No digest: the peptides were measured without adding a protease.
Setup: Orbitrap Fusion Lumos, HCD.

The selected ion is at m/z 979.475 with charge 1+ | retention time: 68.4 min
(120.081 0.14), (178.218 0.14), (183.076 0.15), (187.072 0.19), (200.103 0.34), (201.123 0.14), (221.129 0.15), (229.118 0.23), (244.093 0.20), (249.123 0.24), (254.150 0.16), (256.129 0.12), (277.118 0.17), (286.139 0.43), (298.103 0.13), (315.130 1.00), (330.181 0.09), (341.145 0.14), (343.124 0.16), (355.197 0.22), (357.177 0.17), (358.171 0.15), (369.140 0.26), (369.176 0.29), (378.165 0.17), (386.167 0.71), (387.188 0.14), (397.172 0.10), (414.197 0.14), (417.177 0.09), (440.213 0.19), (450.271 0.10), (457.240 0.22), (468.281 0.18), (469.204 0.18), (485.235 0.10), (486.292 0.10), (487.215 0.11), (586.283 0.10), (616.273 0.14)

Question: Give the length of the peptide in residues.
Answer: The peptide is 9 residues long.

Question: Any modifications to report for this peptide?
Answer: No.

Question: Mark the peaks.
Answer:
120.081: imm. F
200.103: b2
229.118: y2-H2O
286.139: internal-DAV
315.130: b3
358.171: a4
369.140: b4-NH3
378.165: internal-TFE
386.167: b4
387.188: internal-DAVT
414.197: internal-QDAV
457.240: a5
485.235: b5
586.283: b6

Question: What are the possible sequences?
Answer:
- AQDAVTFEV [near certain, 98%]

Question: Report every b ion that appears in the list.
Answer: b2, b3, b4, b5 and b6.

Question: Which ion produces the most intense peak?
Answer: m/z 315.130, ion b3, the first 3 residues (AQD), charge 1+.

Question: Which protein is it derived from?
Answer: Nuclear receptor subfamily 0 group B member 2 (NR0B2, Q15466), residues 101 to 109.

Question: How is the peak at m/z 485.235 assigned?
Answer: The ion b5 accounts for m/z 485.235: the first 5 residues (AQDAV), charge 1+.